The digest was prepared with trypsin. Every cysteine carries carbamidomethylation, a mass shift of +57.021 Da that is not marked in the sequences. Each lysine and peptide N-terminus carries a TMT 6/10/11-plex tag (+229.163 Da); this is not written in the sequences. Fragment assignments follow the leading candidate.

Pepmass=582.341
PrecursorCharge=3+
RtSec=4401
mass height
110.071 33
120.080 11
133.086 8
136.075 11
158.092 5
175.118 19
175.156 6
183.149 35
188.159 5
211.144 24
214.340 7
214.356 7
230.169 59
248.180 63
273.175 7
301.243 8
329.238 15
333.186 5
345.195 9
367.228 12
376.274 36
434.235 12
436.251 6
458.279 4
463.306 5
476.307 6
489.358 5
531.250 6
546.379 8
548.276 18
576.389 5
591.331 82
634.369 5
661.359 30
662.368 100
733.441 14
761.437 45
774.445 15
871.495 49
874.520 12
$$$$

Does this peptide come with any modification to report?
No.

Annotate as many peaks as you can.
120.080 is imm(F), 158.092 is y1-NH3+, 175.118 is y1+, 183.149 is LP-CO internal, 211.144 is LP internal, 230.169 is tag ion, 301.243 is a1+, 329.238 is b1+, 333.186 is y3+, 434.235 is y4+, 436.251 is y8++, 476.307 is b2+, 531.250 is y5-NH3+, 548.276 is y5+, 591.331 is b3+, 634.369 is a4+, 661.359 is y6+, 662.368 is b4+, 733.441 is a5+, 761.437 is b5+, 774.445 is y7+, 871.495 is y8+, 874.520 is b6+

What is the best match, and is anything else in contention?
VFDAVLPLLNTSAR
How sure: high
Competing matches: none found

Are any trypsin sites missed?
There are none.

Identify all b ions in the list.
b1, b2, b3, b4, b5 and b6.